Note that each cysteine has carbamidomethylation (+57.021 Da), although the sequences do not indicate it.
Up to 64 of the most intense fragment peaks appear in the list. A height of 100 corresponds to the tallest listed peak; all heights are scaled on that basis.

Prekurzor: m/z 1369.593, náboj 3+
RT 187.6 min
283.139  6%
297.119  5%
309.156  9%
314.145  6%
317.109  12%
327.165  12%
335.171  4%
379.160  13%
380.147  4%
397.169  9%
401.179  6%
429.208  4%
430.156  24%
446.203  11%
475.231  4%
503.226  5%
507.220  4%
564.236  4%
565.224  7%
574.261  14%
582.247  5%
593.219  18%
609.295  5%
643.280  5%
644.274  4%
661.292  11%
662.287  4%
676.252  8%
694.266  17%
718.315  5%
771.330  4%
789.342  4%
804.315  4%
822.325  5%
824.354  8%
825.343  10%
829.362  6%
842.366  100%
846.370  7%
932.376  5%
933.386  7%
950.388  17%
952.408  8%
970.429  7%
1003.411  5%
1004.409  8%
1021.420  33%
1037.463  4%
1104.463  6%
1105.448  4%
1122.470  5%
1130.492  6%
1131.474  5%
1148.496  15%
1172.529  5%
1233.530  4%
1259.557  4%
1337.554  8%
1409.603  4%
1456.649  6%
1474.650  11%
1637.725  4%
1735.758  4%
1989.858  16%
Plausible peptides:
* [+42.0106]-ASNDYTQQATQSYGAYPTQPGQGYSQQSSQPYGQQSY (high)
Mods: acetylation on the N-terminus | Calculated mass: 4105.7474 Da | Share of listed intensity explained: 77% | From protein: RNA-binding protein FUS (FUS, P35637) | Location: 2-38 | Species: Homo sapiens | Observed mass: 4105.757 Da
Fragment annotation:
283.139  6% "int. QPG"
297.119  5% "b3-H2O"
309.156  9% "int. PTQ-H2O"
314.145  6% "int. GQQ"
317.109  12% "int. SND"
327.165  12% "int. PTQ"
335.171  4% "?"
379.160  13% "y3-H2O"
380.147  4% "y3-NH3"
397.169  9% "y3"
401.179  6% "int. GQQS"
429.208  4% "int. TQQA"
430.156  24% "b4"
446.203  11% "int. QPYG"
475.231  4% "?"
503.226  5% "int. PGQGY"
507.220  4% "y4-H2O"
564.236  4% "y5-H2O"
565.224  7% "y5-NH3"
574.261  14% "int. PYGQQ"
582.247  5% "y5"
593.219  18% "b5"
609.295  5% "int. PTQPGQ"
643.280  5% "?"
644.274  4% "?"
661.292  11% "int. PYGQQS"
662.287  4% "?"
676.252  8% "b6-H2O"
694.266  17% "b6"
718.315  5% "?"
771.330  4% "?"
789.342  4% "?"
804.315  4% "b7-H2O"
822.325  5% "b7"
824.354  8% "y7-H2O"
825.343  10% "y7-NH3"
829.362  6% "?"
842.366  100% "y7"
846.370  7% "?"
932.376  5% "b8-H2O"
933.386  7% "?"
950.388  17% "b8"
952.408  8% "y8-H2O"
970.429  7% "y8"
1003.411  5% "b9-H2O"
1004.409  8% "?"
1021.420  33% "b9"
1037.463  4% "?"
1104.463  6% "b10-H2O"
1105.448  4% "b10-NH3"
1122.470  5% "b10"
1130.492  6% "?"
1131.474  5% "?"
1148.496  15% "?"
1172.529  5% "?"
1233.530  4% "?"
1259.557  4% "?"
1337.554  8% "b12"
1409.603  4% "?"
1456.649  6% "?"
1474.650  11% "?"
1637.725  4% "?"
1735.758  4% "?"
1989.858  16% "b18"

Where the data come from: In terms of species, the sample is from Homo sapiens. Sample conditions: strain: LoVo. Acquired with HCD fragmentation.